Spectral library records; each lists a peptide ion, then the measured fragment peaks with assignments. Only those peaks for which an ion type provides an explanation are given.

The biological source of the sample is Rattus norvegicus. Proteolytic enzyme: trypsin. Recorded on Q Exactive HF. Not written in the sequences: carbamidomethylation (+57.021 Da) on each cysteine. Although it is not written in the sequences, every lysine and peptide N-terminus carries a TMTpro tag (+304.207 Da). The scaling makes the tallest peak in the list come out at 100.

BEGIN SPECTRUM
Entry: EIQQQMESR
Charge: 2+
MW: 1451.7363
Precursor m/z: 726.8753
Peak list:
158.092 <2> y1-NH3; 175.119 <5> y1; 245.124 <2> y2-NH3; 262.151 <10> y2
305.214 <3> cleaved tag; 406.262 <1> a1; 434.257 <8> b1; 522.234 <2> y4
547.341 <6> b2; 650.293 <2> y5; 675.400 <7> b3; 717.870 <2> precursor-H2O++
778.351 <3> y6; 803.458 <5> b4; 903.522 <1> a5; 906.410 <4> y7
931.517 <6> b5; 1019.494 <12> y8; 1062.556 <3> b6; 1191.601 <3> b7
1452.744 <100> precursor
END SPECTRUM
Probability: 0.99

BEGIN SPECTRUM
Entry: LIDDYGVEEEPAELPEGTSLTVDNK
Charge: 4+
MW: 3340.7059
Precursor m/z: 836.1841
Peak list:
141.102 <4> int PA-CO; 169.097 <11> int PA; 173.128 <17> int SL-CO; 199.108 <8> int EP-CO
201.087 <4> int AE; 201.123 <7> int SL; 227.103 <20> int EP; 259.093 <5> int EE
279.098 <4> int DY; 284.125 <18> int PEG; 298.140 <37> int EPA; 305.215 <12> cleaved tag
385.172 <9> int PEGT; 411.224 <23> int PAEL; 427.181 <4> int EEPA; 451.320 <34> y1
548.336 <4> y2-NH3; 565.363 <47> y2; 663.363 <12> y3-NH3; 680.391 <100> y3
762.434 <4> y4-NH3; 779.459 <48> y4; 863.483 <6> y5-NH3; 880.507 <48> y5
924.503 <8> b5; 981.523 <10> b6; 993.593 <7> y6; 1052.595 <11> a7
1080.594 <25> b7; 1209.633 <15> b8; 1338.679 <20> b9; 1446.775 <13> y11-H2O
1449.707 <7> b10-H2O; 1464.790 <11> y11; 1467.719 <63> b10; 1617.801 <4> b12-H2O
1635.807 <13> b12; 1736.860 <6> a13; 1746.840 <9> b13-H2O; 1764.850 <53> b13
1859.918 <8> b14-H2O; 1877.933 <38> b14
END SPECTRUM
Probability: 0.99

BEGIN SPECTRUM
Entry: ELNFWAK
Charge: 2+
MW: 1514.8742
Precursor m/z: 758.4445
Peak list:
120.081 <58> F immonium; 159.092 <4> W immonium; 305.215 <20> cleaved tag; 406.262 <8> a1
434.257 <37> b1; 451.320 <47> y1; 519.346 <3> a2; 522.357 <30> y2
547.341 <16> b2; 633.389 <6> a3; 661.384 <38> b3; 708.436 <28> y3
749.931 <7> precursor-NH3++; 780.458 <18> a4; 808.454 <53> b4; 855.506 <17> y4
966.536 <17> a5; 969.547 <12> y5; 994.532 <26> b5; 1037.569 <2> a6
1065.568 <23> b6; 1082.634 <12> y6; 1515.879 <100> precursor
END SPECTRUM
Probability: 0.99

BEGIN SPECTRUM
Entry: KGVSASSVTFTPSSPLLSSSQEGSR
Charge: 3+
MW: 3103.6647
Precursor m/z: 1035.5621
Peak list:
120.081 <2> F immonium; 157.097 <1> int GV; 167.081 <1> int PS-H2O; 175.119 <2> y1
183.149 <1> int PL-CO; 185.092 <2> int PS; 211.144 <2> int PL; 221.128 <2> int TF-CO
249.123 <1> int TF; 254.114 <3> int PSS-H2O; 272.124 <2> int PSS; 319.172 <5> y3
448.214 <1> y4; 482.260 <1> int PSSPL; 576.273 <1> y5; 595.346 <1> int PSSPLL
663.306 <3> y6; 737.517 <5> b1; 750.337 <6> y7; 794.537 <2> b2
837.370 <19> y8; 865.610 <3> a3; 893.605 <8> b3; 950.453 <11> y9
980.639 <6> b4; 1023.680 <2> a5; 1051.676 <9> b5; 1063.535 <4> y10
1110.713 <2> a6; 1120.696 <1> b6-H2O; 1138.706 <14> b6; 1142.578 <1> y11-H2O
1143.566 <2> y11-NH3; 1160.589 <38> y11; 1197.744 <6> a7; 1207.728 <12> b7-H2O
1225.738 <39> b7; 1247.620 <10> y12; 1296.812 <12> a8; 1306.797 <15> b8-H2O
1324.807 <39> b8; 1334.654 <11> y13; 1397.861 <4> a9; 1407.844 <35> b9-H2O
1413.688 <6> y14-H2O; 1425.855 <60> b9; 1431.707 <100> y14; 1514.739 <1> y15-H2O
1532.754 <20> y15; 1544.928 <11> a10; 1554.912 <24> b10-H2O; 1572.923 <23> b10
1645.975 <8> a11; 1655.960 <12> b11-H2O; 1673.969 <42> b11; 1679.822 <11> y16
1762.853 <1> y17-H2O; 1780.870 <11> y17; 1840.042 <1> b13-H2O; 1858.054 <2> b13
1879.936 <2> y18; 1927.075 <3> b14-H2O; 1945.088 <2> b14; 1966.968 <1> y19
2054.000 <1> y20; 2155.224 <1> b16; 2930.534 <5> b24; 3104.669 <13> precursor
END SPECTRUM
Probability: 0.99

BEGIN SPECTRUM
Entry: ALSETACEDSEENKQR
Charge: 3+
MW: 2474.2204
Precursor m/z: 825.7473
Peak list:
175.119 <4> y1; 303.177 <1> y2; 305.214 <3> cleaved tag; 348.256 <2> a1
376.251 <8> b1; 489.335 <5> b2; 576.367 <2> b3; 705.410 <6> b4
735.480 <1> y3; 788.447 <2> b5-H2O; 806.458 <5> b5; 832.495 <1> y4-NH3
849.522 <5> y4; 859.485 <2> b6-H2O; 877.494 <5> b6; 978.565 <4> y5
1037.516 <8> b7; 1107.609 <2> y6; 1166.568 <2> b8; 1177.615 <1> y7-NH3
1194.639 <18> y7; 1281.594 <7> b9; 1309.667 <6> y8; 1438.715 <3> y9
1497.672 <2> b11; 1598.740 <7> y10; 1626.713 <1> b12; 1669.777 <5> y11
1770.824 <7> y12; 1899.865 <2> y13; 1968.883 <1> y14-H2O; 1986.899 <8> y14
2099.983 <7> y15; 2475.225 <100> precursor
END SPECTRUM
Probability: 0.99

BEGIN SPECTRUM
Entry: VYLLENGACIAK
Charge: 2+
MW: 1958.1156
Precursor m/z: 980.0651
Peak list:
136.076 <3> Y immonium; 277.154 <3> int YL; 305.214 <34> cleaved tag; 376.288 <35> a1
404.283 <100> b1; 451.320 <72> y1; 522.357 <61> y2; 539.351 <10> a2
567.346 <82> b2; 635.441 <25> y3; 652.436 <14> a3; 680.430 <95> b3
765.520 <7> a4; 793.514 <65> b4; 795.472 <43> y4; 866.509 <16> y5
894.561 <6> a5; 922.557 <49> b5; 923.529 <42> y6; 971.061 <10> precursor-H2O++
1008.606 <5> a6; 1020.548 <6> y7-NH3; 1036.601 <26> b6; 1037.574 <47> y7
1093.622 <26> b7; 1136.664 <6> a8; 1148.607 <8> y8-H2O; 1149.594 <5> y8-NH3
1164.660 <30> b8; 1166.617 <43> y8; 1262.675 <3> y9-NH3; 1279.701 <39> y9
1296.696 <10> a9; 1307.664 <7> b9-NH3; 1324.690 <34> b9; 1392.785 <23> y10
1409.779 <4> a10; 1420.750 <2> b10-NH3; 1437.775 <19> b10; 1491.788 <3> b11-NH3
1508.811 <19> b11; 1537.841 <3> y11-H2O; 1538.821 <5> y11-NH3; 1555.848 <35> y11
END SPECTRUM
Probability: 0.99